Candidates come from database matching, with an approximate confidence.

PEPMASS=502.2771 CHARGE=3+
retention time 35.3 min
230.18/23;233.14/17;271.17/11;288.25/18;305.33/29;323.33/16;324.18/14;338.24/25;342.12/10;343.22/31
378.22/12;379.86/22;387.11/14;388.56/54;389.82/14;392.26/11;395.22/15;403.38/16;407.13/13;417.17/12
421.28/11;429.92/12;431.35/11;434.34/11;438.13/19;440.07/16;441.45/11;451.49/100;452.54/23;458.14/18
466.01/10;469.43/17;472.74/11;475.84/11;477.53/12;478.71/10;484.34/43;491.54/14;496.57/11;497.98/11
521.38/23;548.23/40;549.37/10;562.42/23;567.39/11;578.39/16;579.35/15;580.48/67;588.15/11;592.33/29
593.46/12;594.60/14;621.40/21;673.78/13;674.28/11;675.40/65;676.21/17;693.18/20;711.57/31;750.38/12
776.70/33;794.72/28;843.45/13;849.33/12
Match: [TMTpro]-ESATTMEK[TMTpro]
Confidence in the match: 99%
Modifications: a TMTpro tag on the N-terminus and a TMTpro tag on K8
Chemical formula: C51[13C]14H111N11[15N]4O22S
Explained intensity: 25%
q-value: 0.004
Order not shown by the fragments: none
What each peak is:
ion	m/z
y1	451.49
y2	580.48
y3	711.57
b3	592.33
y1 13C	452.54
b2	521.38
y4++	407.13
b3 13C	593.46
b1	434.34
p-H2O+++	496.57

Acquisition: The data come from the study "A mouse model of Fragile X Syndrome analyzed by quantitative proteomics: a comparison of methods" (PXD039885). The sample was taken from Mus musculus. The sample: material: cerebellum; tmt mix: wild type and Fmr1 knockout. Protease used: trypsin. Note that the data were acquired on Orbitrap Eclipse with HCD fragmentation. Fragments were measured at unit resolution, so match them within 0.5 m/z.